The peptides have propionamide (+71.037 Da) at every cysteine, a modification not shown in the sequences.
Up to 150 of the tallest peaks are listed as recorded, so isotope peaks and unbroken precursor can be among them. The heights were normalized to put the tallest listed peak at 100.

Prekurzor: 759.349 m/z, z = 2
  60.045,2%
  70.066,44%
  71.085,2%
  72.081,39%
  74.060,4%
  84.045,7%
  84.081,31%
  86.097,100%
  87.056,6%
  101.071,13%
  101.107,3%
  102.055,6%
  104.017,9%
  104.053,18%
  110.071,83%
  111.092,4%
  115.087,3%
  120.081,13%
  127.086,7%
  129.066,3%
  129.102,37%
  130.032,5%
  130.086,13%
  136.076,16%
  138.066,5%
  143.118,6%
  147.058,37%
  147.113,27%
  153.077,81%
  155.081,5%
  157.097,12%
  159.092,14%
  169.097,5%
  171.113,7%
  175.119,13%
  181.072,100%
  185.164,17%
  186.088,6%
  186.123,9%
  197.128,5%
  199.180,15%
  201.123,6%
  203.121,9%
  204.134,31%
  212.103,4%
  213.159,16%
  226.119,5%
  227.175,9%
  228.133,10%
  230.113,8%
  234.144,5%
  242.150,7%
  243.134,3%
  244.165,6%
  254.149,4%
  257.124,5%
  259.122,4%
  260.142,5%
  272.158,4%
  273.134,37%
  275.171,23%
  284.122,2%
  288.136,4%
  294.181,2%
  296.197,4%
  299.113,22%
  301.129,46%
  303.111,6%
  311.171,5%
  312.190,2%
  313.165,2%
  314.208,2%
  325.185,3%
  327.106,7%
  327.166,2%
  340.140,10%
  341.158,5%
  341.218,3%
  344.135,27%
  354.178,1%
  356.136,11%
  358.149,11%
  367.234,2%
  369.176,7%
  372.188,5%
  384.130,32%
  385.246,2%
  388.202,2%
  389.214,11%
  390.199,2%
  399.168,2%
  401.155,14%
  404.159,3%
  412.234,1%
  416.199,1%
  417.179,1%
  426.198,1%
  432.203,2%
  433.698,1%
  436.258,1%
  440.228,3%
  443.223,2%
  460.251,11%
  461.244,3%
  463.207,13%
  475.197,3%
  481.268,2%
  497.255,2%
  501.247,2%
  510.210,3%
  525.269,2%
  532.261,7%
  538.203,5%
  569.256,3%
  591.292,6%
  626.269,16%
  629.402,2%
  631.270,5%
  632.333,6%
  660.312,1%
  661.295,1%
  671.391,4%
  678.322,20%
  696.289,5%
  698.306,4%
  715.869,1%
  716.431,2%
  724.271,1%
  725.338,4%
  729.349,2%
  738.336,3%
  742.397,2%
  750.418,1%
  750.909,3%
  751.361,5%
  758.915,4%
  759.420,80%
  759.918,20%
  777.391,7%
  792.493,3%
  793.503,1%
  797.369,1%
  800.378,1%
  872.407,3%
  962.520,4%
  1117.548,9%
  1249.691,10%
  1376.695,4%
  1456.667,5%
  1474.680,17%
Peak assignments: y1 = 147.113, y2 = 204.134, y3 = 275.171, y4 = 389.214, y5 = 460.251, y6 = 591.292, y7 = 678.322, y8 = 777.391, y11 = 1117.548, b1 = 181.072, b2 = 344.135, b3 = 401.155, y1-H2O = 129.102, y1-NH3 = 130.086, y2-H2O = 186.123, y4-NH3 = 372.188, y5-NH3 = 443.223, y7-H2O = 660.312, y7-NH3 = 661.295, a1 = 153.077, internal AG-CO = 101.071, internal GP-CO = 127.086, internal AG = 129.066, internal GP = 155.081, internal AN = 186.088, internal GPG = 212.103, internal ANA = 257.124, internal PGW = 341.158, internal SMAN = 404.159, internal PGWV = 440.228, immonium S = 60.045, immonium P = 70.066, immonium V = 72.081, immonium K-NH3 = 84.081, immonium N = 87.056, immonium K = 101.107, immonium M = 104.053, immonium H = 110.071, immonium Y = 136.076, immonium W = 159.092
Peptide call: [+43.0058]-HYGPGWVSMANAGK - probable, 90%
Modified residues: carbamylation on the N-terminus
Backbone bonds with an ion: 11 of 13
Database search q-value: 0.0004
Source protein: Peptidyl-prolyl cis-trans isomerase B (PPIB, P23284)
Measured neutral mass: 1516.683 Da
Order not shown by the fragments: P4-W6

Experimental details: Sample species: Homo sapiens. Recorded for this sample: strain: SH-SY5Y; material: cell lysate tryptic digest (pooled, untreated cells); treatment: none (unconverted control digest); dose: none. Cleaved with trypsin. Mass spectrometer: Q Exactive.